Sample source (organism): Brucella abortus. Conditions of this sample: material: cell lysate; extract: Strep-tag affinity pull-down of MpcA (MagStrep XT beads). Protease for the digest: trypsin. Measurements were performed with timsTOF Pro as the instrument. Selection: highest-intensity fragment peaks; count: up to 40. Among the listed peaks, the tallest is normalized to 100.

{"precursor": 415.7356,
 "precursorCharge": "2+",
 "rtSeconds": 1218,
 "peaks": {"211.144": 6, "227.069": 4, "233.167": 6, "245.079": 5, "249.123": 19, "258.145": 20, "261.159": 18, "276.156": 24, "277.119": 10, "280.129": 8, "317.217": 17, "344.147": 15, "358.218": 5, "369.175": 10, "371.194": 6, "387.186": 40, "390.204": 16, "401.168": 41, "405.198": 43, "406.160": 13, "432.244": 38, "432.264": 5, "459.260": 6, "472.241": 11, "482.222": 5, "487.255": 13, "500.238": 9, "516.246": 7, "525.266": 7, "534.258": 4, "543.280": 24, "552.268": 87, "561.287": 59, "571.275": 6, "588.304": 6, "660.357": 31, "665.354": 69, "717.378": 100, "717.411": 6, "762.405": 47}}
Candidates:
#1 LGVEDVAK 99%
Mods: none
Precursor error: +2.5 ppm
Explained intensity: 37%
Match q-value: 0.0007
Protein's organism: Brucella abortus
Neutral mass: 829.457 Da
Residues whose order the peaks leave open: V6-K8
Peaks accounted for: y3+ = 317.217; VED internal = 344.147; GVED internal = 401.168; y4+ = 432.244; y5-H2O+ = 543.280; y5+ = 561.287; y6+ = 660.357; y7+ = 717.378